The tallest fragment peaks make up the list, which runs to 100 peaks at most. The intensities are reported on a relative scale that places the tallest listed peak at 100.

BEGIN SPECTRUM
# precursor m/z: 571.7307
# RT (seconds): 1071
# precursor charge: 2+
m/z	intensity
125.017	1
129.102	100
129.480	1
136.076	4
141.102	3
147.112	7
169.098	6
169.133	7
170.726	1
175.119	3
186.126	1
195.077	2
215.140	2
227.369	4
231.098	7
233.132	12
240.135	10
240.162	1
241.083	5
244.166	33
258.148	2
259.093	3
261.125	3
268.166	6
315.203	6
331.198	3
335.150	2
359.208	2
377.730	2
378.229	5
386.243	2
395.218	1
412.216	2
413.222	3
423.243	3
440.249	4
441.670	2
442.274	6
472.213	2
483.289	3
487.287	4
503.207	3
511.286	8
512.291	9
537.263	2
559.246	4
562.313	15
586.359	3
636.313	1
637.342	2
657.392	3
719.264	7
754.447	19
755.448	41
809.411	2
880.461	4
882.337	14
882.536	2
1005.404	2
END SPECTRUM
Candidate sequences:
  M(ox)IYC(cam)SHC(cam)R | 0.90
Modified residues: oxidation on M1, carbamidomethylation on C4 and carbamidomethylation on C7 | Formula: C45H71N15O14S3 | Monoisotopic mass: 1141.4467 Da | Error: +0.1 ppm | Explained intensity: 13% | Protein: Glypican-4 (GPC4, O75487) | Residues: 251-258 | Protein's organism: Homo sapiens | Measured neutral mass: 1141.447 Da
Peak labels:
imm(Y): 136.076
y(1): 175.119
a(2): 233.132
b(2): 261.125
y(2): 335.150
y(6)^2: 441.670
y(3): 472.213
y(4): 559.246
y(5): 719.264
y(6): 882.337
Probably co-isolated: EEKPAVTAAPK [z=2] - y(1) 147.112, y(2) 244.166, b(2) 259.093, y(3) 315.203, y(4) 386.243, y(5) 487.287, y(6) 586.359, y(7) 657.392, y(8) 754.447, y(9) 882.536

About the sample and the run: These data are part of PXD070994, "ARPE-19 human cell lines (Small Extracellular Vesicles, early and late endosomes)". The sample material stems from Homo sapiens. Experimental condition: strain: ARPE-19; material: small extracellular vesicles. Digestion of the proteins employed trypsin. Measured on Q Exactive HF.